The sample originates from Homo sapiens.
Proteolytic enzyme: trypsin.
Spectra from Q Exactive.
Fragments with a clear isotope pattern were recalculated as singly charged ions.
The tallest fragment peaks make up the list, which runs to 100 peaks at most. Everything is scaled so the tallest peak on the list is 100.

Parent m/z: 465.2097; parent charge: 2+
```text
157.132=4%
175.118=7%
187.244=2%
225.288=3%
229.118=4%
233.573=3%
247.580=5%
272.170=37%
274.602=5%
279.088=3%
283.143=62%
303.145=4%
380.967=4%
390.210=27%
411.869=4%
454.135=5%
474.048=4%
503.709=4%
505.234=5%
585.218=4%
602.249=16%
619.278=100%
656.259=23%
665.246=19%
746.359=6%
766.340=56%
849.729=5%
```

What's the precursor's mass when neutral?
Taking the proton mass 1.00728 off the m/z and then multiplying by 2 gives 928.405 Da.

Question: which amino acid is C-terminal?
The residue is arginine (R).

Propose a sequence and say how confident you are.
YFNDSQR (confidence 99%)

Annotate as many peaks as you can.
y1: 175.118
a2: 283.143
y3: 390.210
y4: 505.234
y5-NH3: 602.249
y5: 619.278
y6: 766.340

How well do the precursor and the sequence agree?
Calculation gives m/z 465.2092, hence an error of +1.0 ppm.

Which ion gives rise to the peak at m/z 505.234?
That peak, m/z 505.234, is y4: the last 4 residues (DSQR), charge 1+.

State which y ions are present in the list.
y1, y3, y4, y5 and y6.

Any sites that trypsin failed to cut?
Missed cleavages: none.